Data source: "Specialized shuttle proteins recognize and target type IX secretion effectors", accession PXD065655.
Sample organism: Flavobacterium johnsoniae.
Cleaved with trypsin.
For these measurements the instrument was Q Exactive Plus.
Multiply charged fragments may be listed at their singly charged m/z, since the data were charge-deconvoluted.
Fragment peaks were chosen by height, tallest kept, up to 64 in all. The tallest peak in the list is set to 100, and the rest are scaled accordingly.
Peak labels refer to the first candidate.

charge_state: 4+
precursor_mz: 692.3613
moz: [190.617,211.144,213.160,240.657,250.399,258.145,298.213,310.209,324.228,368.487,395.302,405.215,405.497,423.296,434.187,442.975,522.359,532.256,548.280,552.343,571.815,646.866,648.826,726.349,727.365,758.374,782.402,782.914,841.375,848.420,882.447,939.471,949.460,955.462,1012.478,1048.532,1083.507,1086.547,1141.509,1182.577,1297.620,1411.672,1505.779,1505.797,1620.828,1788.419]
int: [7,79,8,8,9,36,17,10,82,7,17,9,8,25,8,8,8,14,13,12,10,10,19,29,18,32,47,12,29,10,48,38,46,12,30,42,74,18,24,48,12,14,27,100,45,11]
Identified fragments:
- internal TGV, 258.145
- internal VPI, 310.209
- internal PIL, 324.228
- internal FTGV, 405.215
- internal VPIL, 423.296
- b9++, 532.256
- internal PILVE, 552.343
- y7+, 726.349
- b13-H2O++, 727.365
- b6+, 758.374
- y8+, 841.375
- y10+, 1083.507
- y11+, 1182.577
- y14+, 1505.797
Rank 1: SK(+114.03)GEELFTGVVPILVELDGDVNGHK
Chance of being right: 40%
Neutral mass: 2765.416 Da